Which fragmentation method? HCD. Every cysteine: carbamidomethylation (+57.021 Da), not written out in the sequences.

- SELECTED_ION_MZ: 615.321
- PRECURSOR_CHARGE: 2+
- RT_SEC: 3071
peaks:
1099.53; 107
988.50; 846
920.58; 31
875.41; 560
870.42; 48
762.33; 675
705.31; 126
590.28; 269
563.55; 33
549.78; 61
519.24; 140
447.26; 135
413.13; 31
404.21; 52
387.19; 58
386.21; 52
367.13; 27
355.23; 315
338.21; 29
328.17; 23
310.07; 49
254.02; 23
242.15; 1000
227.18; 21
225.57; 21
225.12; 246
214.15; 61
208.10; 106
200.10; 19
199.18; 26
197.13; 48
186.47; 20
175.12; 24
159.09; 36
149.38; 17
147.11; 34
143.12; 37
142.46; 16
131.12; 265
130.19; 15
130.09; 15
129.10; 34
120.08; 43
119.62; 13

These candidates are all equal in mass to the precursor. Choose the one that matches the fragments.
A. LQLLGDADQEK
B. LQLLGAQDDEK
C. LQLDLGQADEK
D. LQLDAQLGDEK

Select A (LQLLGDADQEK). Matched b and y ions stand at 10 for A, 7 for B, 6 for C and 5 for D.

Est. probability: 99%
Marked peaks: 147.11 -> y1; 404.21 -> y3; 519.24 -> y4; 590.28 -> y5; 705.31 -> y6; 762.33 -> y7; 875.41 -> y8; 988.50 -> y9; 242.15 -> b2; 355.23 -> b3; 129.10 -> y1-H2O; 130.09 -> y1-NH3; 386.21 -> y3-H2O; 387.19 -> y3-NH3; 1099.53 -> y10-NH3; 549.78 -> y10-H2O(2+); 225.12 -> b2-NH3; 338.21 -> b3-NH3; 214.15 -> a2; 199.18 -> int LL-CO; 227.18 -> int LL